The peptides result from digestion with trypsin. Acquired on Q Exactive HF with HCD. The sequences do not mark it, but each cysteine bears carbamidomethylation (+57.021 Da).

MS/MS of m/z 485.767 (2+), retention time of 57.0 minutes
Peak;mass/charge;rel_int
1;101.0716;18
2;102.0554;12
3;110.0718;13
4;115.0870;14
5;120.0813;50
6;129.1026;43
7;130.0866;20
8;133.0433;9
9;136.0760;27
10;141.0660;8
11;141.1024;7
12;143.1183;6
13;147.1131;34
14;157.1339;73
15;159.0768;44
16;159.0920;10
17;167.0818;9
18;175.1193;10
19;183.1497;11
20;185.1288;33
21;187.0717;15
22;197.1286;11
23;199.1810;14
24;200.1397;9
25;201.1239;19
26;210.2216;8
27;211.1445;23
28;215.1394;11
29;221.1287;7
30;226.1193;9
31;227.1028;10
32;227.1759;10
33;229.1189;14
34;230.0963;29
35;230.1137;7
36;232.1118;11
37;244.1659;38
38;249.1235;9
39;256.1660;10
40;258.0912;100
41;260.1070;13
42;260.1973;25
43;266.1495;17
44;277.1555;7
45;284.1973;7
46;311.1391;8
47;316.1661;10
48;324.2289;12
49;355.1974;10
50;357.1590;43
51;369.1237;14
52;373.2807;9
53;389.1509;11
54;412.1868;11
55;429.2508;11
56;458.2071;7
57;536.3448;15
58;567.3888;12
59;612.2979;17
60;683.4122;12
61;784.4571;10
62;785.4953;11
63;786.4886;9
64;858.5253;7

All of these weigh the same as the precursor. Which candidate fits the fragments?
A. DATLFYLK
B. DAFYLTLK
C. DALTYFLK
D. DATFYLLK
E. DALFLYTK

The answer is D. Matched b and y ions: 5 for A, 4 for B, 4 for C, 7 for D and 3 for E.

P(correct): 99%
Annotated peaks: 147.1131: y_1 +K, 260.1973: y_2 +L, 373.2807: y_3 +L, 536.3448: y_4 +Y, 683.4122: y_5 +F, 784.4571: y_6 +T, 187.0717: b_2 +DA, 129.1026: y_1-H2O, 130.0866: y_1-NH3, 159.0768: a_2, 412.1868: internal TFY, 120.0813: F immonium, 136.0760: Y immonium